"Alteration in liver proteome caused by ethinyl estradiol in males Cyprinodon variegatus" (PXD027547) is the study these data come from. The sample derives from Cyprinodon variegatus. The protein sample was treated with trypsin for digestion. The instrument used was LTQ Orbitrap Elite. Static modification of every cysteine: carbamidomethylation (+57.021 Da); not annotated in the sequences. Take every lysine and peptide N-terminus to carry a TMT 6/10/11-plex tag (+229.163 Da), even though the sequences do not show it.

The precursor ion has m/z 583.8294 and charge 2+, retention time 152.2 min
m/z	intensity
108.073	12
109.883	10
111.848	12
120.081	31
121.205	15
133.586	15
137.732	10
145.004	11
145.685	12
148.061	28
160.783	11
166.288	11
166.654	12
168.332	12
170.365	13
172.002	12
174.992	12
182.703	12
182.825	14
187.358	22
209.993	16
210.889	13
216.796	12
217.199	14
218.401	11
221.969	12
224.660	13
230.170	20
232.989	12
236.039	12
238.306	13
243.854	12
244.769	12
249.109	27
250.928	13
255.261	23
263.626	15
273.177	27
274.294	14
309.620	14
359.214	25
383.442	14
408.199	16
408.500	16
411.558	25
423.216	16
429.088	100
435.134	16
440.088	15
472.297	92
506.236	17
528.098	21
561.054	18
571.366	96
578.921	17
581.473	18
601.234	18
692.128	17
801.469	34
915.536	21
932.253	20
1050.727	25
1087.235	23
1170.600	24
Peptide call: ELVFTVTE
Reliability: 98%
Not ruled out: n/a
PTMs: only the fixed ones
Formula: C51[13C]4H88N9[15N]O17
Monoisotopic mass: 1165.6433 Da
Precursor neutral mass: 1165.644 Da
Order not shown by the fragments: F4-V6
Fragment annotation: imm. F (120.081); y1 (148.061); cleaved tag (230.170); y2 (249.109); b1 (359.214); b2 (472.297); b3 (571.366); b5-H2O (801.469)